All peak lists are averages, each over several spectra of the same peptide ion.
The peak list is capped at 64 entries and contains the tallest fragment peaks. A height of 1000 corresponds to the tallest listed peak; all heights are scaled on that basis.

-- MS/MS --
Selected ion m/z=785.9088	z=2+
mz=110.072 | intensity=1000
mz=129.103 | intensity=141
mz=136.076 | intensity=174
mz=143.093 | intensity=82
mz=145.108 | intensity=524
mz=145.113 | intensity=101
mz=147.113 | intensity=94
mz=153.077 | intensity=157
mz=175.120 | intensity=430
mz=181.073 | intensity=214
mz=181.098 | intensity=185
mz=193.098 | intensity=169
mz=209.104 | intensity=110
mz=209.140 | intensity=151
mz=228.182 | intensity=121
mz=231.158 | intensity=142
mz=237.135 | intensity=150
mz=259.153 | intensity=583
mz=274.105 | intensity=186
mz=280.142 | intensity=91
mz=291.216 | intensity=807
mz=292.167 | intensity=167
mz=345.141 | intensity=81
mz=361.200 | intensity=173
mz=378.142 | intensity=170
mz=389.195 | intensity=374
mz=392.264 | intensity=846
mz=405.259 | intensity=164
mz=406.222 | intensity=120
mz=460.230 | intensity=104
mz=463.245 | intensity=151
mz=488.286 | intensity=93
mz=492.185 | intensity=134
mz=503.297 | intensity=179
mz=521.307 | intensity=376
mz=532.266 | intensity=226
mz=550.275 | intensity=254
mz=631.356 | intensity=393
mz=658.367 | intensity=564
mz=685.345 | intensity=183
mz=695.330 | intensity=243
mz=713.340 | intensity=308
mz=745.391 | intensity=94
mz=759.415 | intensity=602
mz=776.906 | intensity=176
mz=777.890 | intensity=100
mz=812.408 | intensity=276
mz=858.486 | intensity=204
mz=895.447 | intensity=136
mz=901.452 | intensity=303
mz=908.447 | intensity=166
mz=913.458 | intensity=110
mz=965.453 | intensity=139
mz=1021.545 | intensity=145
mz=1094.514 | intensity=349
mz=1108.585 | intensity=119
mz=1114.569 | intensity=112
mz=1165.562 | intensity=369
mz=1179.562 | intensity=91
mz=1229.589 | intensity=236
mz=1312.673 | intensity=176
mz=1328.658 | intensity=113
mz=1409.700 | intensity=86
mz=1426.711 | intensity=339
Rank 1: [iTRAQ4plex]-NFGSYVTHETK[iTRAQ4plex] - 0.99
Modifications: an iTRAQ 4-plex tag on the N-terminus and an iTRAQ 4-plex tag on K11; Molecular formula: C65[13C]6H107N17[15N]2O21; Bonds covered: 10 of 10; Stretches of unproven order: none
Fragment annotation: imm H = 110.072, imm Y = 136.076, intact tag = 145.108, a1 = 231.158, b1 = 259.153, y1 = 291.216, b2-NH3 = 389.195, y2 = 392.264, b2 = 406.222, b3 = 463.245, y3-H2O = 503.297, y3 = 521.307, b4-H2O = 532.266, b4 = 550.275, y4 = 658.367, a5 = 685.345, b5-H2O = 695.330, b5 = 713.340, y5 = 759.415, prec-H2O++ = 776.906, b6 = 812.408, y6 = 858.486, b7-H2O = 895.447, b7 = 913.458, y7 = 1021.545, y8 = 1108.585, b9 = 1179.562, y10 = 1312.673

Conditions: Sample source (organism): Plasmodium falciparum. Method used for fragmentation: HCD.